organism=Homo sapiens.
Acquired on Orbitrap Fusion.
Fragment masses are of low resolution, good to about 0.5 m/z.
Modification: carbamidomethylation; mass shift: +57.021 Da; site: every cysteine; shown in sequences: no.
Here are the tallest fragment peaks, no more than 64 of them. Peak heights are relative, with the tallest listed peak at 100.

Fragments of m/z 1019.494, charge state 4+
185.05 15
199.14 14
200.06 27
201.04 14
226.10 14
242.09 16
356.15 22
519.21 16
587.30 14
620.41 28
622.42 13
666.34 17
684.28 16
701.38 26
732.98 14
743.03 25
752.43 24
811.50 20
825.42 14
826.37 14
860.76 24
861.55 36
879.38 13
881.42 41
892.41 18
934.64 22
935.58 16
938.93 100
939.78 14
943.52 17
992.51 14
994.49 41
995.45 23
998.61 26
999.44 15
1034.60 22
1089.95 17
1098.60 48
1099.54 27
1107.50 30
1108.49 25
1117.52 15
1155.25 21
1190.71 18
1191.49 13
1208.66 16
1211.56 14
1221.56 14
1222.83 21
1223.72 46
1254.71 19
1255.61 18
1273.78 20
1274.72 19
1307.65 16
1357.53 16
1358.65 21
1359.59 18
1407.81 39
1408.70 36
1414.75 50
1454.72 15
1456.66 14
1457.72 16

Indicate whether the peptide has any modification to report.
Reportable modification: yes; oxidation on M24 and a heavy SILAC label on K35.

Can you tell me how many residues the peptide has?
35 residues in total.

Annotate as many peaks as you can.
519.21 (y4), 666.34 (y5), 881.42 (y7), 994.49 (y8), 1107.50 (y9), 1307.65 (y11), 1454.72 (y12), 587.30 (b10^2), 825.42 (b14^2), 860.76 (b15^2), 934.64 (b16^2), 998.61 (b17^2), 1098.60 (b19^2), 732.98 (b19^3), 1155.25 (b20^2), 1190.71 (b21^2), 1254.71 (b22^2), 199.14 (a2), 356.15 (y3 or b3), 701.38 (b12^2 or a6), 995.45 (y8 M+1), 1108.49 (y9 M+1)

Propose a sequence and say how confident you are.
PEEVHHGEEEVETFAFQAEIAQLM[+15.9949]SLIINTFYSNK[+8.0142]
P(correct): 99%